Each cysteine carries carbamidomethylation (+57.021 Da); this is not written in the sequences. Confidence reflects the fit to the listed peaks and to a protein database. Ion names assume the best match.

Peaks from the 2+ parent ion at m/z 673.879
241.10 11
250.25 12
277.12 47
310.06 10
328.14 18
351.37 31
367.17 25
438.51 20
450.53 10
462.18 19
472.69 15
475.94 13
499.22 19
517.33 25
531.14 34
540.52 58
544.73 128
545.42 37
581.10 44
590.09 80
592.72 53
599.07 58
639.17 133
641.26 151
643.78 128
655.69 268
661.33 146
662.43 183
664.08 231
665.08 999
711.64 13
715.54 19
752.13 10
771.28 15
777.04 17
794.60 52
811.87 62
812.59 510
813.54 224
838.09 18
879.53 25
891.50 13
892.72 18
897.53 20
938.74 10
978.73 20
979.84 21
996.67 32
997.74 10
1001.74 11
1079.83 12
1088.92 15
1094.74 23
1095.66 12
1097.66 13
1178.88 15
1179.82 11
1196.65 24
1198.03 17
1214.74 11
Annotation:
  665.08 precursor-H2O(2+)
  812.59 y8
  813.54 y8 isotope
  661.33 a7
  544.73 y11(2+)
  590.09 b12-H2O(2+)
  599.07 b12(2+)
  794.60 y8-H2O
  996.67 b10
  351.37 y3
  517.33 b5-H2O
  879.53 b9-H2O
  1196.65 b12
  997.74 b10 isotope
Leading candidate: EESGK(+4.03)PGAHVTVK(+4.03) [firm]
Intensity explained: 55%
Backbone bonds with an ion: 4 of 12
Protein: Heterogeneous nuclear ribonucleoproteins A2/B1 (HNRNPA2B1, P22626)
Measured neutral mass: 1345.743 Da

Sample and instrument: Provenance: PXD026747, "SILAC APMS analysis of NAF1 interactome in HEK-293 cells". Taxon: Homo sapiens. Affinity purification of GFP-tagged H/ACA RNP proteins (NAF1, NHP2, GAR1) from inducible HEK293 cells with SILAC labelling against control cells without the tagged protein. The aim is to map the interactome and the assembly intermediates of box H/ACA RNPs. Sample conditions: strain: Flp-In T-REx 293; material: cells; time: 3 h induction. The sample was digested using trypsin. Acquisition instrument: LTQ Orbitrap Elite. Expect fragment mass errors of up to 0.5 m/z.